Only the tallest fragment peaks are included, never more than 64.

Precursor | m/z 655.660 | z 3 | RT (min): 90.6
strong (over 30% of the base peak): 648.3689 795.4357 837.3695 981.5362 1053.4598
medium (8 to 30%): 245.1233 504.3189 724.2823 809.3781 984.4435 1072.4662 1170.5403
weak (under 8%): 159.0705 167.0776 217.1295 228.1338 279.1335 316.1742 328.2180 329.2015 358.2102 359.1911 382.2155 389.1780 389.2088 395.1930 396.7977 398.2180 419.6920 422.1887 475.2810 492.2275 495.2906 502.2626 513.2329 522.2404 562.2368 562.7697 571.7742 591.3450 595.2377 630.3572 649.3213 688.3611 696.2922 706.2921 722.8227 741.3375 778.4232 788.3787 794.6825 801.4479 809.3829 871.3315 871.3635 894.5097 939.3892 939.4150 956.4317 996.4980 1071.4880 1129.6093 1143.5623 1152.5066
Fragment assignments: {"y6-NH3^2": 316.1742, "int(PFL)": 358.2102, "int(FGSP)": 389.1780, "y7^2": 398.2180, "y4": 504.3189, "y5": 591.3450, "b6": 595.2377, "y6-H2O": 630.3572, "y6": 648.3689, "a7": 696.2922, "b7-H2O": 706.2921, "b7": 724.2823, "y7-NH3": 778.4232, "y7": 795.4357, "a8": 809.3781, "b8": 837.3695, "y8": 894.5097, "y9": 981.5362, "b9": 984.4435, "b10-H2O": 1053.4598, "b10": 1071.4880, "b11": 1170.5403}
Hits: {"IGDHGDELFSVFGSPFLK": 0.80, "IGDHGDEIFSVFGSPFLK": 0.20}
Leucine and isoleucine cannot be told apart here.
Neutral mass: 1963.958 Da

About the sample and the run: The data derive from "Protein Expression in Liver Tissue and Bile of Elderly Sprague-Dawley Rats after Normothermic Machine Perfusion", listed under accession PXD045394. Species: Rattus norvegicus. Experimental condition: strain: Sprague-Dawley; material: liver tissue. Digest: trypsin. The spectra were recorded on impact II.